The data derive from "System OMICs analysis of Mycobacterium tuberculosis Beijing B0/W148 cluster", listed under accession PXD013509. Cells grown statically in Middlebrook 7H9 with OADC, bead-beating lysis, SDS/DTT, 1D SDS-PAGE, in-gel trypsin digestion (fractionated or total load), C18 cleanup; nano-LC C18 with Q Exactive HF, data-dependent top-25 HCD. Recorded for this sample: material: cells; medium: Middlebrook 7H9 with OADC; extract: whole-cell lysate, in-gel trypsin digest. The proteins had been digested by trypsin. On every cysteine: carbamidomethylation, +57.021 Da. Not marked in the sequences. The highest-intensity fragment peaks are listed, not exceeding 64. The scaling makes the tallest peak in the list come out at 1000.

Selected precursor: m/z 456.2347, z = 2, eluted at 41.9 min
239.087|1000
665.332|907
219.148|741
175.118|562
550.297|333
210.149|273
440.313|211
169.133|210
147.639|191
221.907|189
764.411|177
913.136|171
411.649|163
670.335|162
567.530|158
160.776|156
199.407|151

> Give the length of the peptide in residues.
Its length is 7 residues.

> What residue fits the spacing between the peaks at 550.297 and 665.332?
The step is 115.035; aspartate (D) has residue mass 115.027 and matches it.

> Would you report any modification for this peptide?
Modifications to report: none.

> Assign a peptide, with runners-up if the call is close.
FVDFVER
Est. probability: 95%
Not ruled out: none found

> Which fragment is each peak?
175.12 → y1
550.30 → y4
665.33 → y5
219.15 → a2